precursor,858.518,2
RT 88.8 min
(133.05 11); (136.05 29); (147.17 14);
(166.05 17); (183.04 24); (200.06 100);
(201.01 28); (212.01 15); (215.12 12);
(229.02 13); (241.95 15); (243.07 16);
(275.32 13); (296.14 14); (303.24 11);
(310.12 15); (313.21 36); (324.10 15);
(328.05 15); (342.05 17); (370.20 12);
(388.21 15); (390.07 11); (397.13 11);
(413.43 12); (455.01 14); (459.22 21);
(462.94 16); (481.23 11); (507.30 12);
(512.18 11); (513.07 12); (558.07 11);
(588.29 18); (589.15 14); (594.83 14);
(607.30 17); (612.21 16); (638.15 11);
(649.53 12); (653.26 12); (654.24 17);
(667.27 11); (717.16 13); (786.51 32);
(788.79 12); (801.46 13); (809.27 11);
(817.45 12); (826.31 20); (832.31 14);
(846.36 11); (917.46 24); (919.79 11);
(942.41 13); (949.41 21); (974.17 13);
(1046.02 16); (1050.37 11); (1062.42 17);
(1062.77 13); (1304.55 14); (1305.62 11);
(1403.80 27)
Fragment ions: 147.17 (y1), 388.21 (y3), 459.22 (y4), 588.29 (y5), 786.51 (y7), 949.41 (y8), 1403.80 (y12), 200.06 (b2), 313.21 (b3), 654.24 (b6), 370.20 (y3-H2O), 183.04 (b2-NH3), 296.14 (b3-NH3), 136.05 (immonium Y)
Top hit: AQIVELLYVVEALKK, 0.99
PTMs: none | Elemental formula: C81H138N18O22 | Calculated monoisotopic mass: 1715.0233 Da | Bond coverage: 9 of 14 | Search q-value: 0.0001 | Stretches of unproven order: A1-Q2, V4-L6, L13-K14

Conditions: For digestion, trypsin was used. These are HCD spectra. Fragment tolerance: 0.5 m/z.